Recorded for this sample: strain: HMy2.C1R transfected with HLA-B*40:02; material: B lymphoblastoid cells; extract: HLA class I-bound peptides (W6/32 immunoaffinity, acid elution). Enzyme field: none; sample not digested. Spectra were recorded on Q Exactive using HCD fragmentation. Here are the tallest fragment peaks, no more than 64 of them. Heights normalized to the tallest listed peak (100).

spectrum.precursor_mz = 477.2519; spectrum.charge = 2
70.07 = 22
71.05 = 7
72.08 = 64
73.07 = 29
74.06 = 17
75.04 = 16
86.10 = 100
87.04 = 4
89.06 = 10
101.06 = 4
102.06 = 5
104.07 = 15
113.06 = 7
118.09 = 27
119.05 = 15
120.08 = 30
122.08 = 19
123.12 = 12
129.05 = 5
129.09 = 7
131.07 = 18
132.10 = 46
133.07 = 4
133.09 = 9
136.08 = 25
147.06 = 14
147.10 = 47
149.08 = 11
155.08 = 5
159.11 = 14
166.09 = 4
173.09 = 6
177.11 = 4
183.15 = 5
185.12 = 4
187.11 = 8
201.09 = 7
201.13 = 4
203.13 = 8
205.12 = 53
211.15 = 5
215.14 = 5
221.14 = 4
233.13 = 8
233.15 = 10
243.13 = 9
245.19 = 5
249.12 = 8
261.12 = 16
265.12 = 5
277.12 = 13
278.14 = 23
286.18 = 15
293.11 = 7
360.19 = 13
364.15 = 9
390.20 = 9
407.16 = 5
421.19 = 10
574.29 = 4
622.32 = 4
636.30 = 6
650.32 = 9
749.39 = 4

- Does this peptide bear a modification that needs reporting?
  No reportable modification.

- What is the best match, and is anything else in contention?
  FELPYVSV (98%)

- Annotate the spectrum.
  {"y1": 118.09, "y2": 205.12, "b2": 277.12, "b3": 390.20, "b5": 650.32, "b6": 749.39, "y2-H2O": 187.11, "y3-H2O": 286.18, "a2": 249.12, "a5": 622.32, "int LP-CO": 183.15, "int LP": 211.15, "int PY-CO": 233.13, "int EL": 243.13, "int PY": 261.12, "int PYV": 360.19, "immonium P": 70.07, "immonium V": 72.08, "immonium L/I": 86.10, "immonium E": 102.06, "immonium F": 120.08, "immonium Y": 136.08}

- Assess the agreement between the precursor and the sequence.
  Taking 477.2526 as the calculated m/z, the error equals -1.4 ppm.

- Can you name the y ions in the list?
  y1 and y2.

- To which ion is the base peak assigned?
  m/z 86.10, ion immonium L/I, the immonium ion of leucine or isoleucine.

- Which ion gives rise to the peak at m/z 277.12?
  m/z 277.12 represents b2, namely the first 2 residues (FE), charge 1+.